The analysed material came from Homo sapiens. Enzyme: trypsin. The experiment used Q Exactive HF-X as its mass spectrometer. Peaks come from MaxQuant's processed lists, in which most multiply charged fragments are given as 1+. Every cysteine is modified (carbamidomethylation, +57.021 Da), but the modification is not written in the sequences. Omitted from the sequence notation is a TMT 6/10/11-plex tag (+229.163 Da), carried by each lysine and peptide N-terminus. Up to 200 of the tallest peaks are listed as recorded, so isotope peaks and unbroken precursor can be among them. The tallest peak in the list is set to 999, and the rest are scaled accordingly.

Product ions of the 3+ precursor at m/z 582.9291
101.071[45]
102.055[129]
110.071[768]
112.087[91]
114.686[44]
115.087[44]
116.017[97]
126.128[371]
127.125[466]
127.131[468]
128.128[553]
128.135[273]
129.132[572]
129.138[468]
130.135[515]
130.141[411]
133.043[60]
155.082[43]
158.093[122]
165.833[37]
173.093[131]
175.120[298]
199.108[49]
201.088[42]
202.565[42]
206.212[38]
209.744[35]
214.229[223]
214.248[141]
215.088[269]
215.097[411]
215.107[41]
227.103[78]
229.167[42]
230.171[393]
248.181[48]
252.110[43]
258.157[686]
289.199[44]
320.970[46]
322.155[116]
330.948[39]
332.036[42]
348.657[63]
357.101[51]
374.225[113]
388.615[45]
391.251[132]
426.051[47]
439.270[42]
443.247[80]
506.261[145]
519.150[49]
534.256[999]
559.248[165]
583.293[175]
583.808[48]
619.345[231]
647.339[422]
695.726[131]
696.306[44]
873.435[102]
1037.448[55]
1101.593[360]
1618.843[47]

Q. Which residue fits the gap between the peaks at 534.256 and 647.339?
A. That is a gap of 113.083, so it matches leucine or isoleucine (L/I) (residue mass 113.084).

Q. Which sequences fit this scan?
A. SGCIPENHGEDM[+15.9949]R 0.99

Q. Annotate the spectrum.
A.
102.055 E immonium
110.071 H immonium
112.087 R-NH3 immonium
126.128 tag reporter
127.125 tag reporter
127.131 tag reporter
128.128 tag reporter
128.135 tag reporter
129.132 tag reporter
129.138 tag reporter
130.135 tag reporter
130.141 tag reporter
133.043 C(cam) immonium
158.093 y1-NH3
175.120 y1
230.171 tag ion
258.157 y2-CH4SO
322.155 y2
374.225 b2
506.261 a3
534.256 b3
559.248 y5-CH4SO
619.345 a4
647.339 b4
696.306 y6-CH4SO
873.435 b6